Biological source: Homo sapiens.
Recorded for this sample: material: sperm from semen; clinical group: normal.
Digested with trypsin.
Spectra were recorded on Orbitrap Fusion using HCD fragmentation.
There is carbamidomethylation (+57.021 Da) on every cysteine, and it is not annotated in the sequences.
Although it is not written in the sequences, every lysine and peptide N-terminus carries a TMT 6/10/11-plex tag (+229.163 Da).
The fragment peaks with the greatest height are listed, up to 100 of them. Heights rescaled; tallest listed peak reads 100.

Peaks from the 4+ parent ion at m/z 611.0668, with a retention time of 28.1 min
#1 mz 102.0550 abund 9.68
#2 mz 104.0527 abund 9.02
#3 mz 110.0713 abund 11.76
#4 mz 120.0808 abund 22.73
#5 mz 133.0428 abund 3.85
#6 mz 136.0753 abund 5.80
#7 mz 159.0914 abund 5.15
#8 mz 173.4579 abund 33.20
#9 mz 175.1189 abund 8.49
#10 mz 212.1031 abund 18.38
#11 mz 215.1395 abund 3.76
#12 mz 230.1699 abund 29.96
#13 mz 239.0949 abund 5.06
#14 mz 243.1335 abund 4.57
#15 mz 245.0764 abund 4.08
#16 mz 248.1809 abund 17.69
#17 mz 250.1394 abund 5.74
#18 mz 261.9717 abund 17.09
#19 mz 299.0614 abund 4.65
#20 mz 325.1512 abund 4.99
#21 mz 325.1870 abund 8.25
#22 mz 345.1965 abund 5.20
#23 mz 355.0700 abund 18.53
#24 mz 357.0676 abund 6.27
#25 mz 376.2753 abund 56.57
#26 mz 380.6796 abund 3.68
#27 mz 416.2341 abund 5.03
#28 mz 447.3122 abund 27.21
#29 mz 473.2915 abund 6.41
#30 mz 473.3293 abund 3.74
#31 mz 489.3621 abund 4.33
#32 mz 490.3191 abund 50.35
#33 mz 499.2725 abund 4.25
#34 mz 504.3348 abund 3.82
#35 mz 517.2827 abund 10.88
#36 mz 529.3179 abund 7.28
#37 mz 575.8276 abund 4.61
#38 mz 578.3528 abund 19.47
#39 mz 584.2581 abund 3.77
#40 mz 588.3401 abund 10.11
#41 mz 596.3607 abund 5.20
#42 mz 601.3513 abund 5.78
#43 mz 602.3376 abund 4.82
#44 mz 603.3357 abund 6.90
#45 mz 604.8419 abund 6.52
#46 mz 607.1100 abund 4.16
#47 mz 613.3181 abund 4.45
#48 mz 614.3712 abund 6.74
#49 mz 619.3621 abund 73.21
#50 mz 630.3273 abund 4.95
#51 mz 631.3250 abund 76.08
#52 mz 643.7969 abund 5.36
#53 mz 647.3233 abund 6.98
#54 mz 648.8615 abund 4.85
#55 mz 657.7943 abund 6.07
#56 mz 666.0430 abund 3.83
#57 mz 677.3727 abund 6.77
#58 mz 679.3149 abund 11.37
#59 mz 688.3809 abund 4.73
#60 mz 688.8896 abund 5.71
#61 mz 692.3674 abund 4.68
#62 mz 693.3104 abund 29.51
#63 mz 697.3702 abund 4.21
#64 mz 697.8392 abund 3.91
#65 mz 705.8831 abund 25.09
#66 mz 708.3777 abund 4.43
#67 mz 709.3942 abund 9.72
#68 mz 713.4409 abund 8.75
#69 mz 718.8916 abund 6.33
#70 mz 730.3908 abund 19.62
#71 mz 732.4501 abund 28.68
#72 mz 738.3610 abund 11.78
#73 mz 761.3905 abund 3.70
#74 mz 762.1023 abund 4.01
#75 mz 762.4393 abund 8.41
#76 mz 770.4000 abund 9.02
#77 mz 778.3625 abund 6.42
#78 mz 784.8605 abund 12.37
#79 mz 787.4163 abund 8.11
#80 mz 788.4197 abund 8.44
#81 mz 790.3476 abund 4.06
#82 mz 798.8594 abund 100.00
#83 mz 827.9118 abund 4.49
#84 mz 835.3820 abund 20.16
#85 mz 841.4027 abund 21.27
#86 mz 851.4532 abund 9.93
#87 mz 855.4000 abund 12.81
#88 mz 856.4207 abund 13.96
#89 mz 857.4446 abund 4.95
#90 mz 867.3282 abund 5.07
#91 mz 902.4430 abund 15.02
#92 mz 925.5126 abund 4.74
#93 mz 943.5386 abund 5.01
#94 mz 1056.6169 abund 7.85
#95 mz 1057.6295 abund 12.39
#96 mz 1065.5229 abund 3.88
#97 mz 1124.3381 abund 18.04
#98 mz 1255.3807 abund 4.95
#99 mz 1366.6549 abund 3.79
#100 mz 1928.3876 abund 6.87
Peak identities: no assignments
Best match: none found
Observed mass: 2440.238 Da